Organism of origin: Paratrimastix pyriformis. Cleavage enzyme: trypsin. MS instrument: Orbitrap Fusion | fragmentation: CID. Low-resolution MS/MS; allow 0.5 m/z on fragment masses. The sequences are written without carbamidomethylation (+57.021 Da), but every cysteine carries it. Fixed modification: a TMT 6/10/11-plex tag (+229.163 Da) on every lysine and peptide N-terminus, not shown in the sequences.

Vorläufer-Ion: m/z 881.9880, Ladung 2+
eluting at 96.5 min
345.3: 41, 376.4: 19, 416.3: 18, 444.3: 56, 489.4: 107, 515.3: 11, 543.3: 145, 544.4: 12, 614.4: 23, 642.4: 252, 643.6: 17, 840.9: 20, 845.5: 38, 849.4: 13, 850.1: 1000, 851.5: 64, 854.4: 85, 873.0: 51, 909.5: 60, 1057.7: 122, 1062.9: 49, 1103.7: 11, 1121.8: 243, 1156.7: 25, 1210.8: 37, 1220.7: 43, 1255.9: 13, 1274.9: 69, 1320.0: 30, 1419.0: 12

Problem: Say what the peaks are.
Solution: 376.4: y1; 489.4: y2; 909.5: y6; 1121.8: y8; 1220.7: y9; 1320.0: y10; 345.3: b1; 444.3: b2; 543.3: b3; 642.4: b4; 854.4: b6; 1274.9: b10; 416.3: a2; 515.3: a3; 614.4: a4; 873.0: precursor-H2O 2+; 544.4: b3 iso1; 643.6: b4 iso1

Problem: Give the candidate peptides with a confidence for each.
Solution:
- DVVVPDSM[Oxidation]ADLK | very high

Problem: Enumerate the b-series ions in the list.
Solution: b1, b2, b3, b4, b6 and b10.

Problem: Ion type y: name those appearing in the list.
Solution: y1, y2, y6, y8, y9 and y10.